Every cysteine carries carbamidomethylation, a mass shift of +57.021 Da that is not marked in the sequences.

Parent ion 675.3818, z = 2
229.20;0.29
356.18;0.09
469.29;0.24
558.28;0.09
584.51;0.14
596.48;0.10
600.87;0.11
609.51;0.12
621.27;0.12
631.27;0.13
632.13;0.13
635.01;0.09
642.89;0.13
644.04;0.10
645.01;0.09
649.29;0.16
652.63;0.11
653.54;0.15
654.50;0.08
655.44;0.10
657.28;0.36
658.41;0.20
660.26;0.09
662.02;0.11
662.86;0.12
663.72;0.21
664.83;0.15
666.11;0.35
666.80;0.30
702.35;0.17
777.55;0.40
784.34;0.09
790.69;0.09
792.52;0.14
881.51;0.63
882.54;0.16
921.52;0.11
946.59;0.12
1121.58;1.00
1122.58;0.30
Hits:
- LLELPPEESLPL (confidence 99%)
Molecular formula: C63H104N12O20
Theoretical neutral mass: 1348.7490 Da
Explained intensity: 45%
Protein match: Putative hydrolase DDAH2 (DDAH2, O95865)
Position in protein: 60-71
Species: Homo sapiens
Precursor neutral mass: 1348.749 Da
Peak labels: 1121.58: b10, 881.51: y8, 666.11: parent-H2O(2+), 1122.58: b10 isotope, 229.20: y2, 469.29: b4, 882.54: y8 isotope, 792.52: b7, 921.52: b8, 784.34: y7, 558.28: y5, 356.18: b3

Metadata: Sample: Homo sapiens. Conditions of this sample: method: Orbitrap Fusion Lumos, chymotrypsin digest, CID. Enzyme used for proteolysis: chymotrypsin. Method used for fragmentation: CID. Expect fragment mass errors of up to 0.5 m/z.